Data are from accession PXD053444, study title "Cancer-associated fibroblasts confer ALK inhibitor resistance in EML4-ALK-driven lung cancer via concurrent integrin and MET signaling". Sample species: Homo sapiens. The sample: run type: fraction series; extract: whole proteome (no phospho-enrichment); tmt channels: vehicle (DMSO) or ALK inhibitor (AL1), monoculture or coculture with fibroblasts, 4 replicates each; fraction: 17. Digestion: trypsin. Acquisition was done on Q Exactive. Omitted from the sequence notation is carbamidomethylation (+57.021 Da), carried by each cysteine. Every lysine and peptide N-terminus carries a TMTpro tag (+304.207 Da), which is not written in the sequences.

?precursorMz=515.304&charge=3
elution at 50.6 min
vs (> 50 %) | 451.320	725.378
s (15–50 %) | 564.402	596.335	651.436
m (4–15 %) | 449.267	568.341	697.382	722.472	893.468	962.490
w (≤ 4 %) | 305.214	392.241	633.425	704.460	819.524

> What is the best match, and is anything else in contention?
SGFEPASLK
Posterior probability: 0.99

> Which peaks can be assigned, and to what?
725.378 is b4, 451.320 is y1, 651.436 is y3, 596.335 is b3, 564.402 is y2, 449.267 is b2, 962.490 is b7-H2O, 722.472 is y4, 697.382 is a4, 893.468 is b6, 568.341 is a3, 819.524 is y5, 704.460 is y4-H2O, 305.214 is tag ion, 633.425 is y3-H2O

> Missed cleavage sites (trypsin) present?
No site was missed.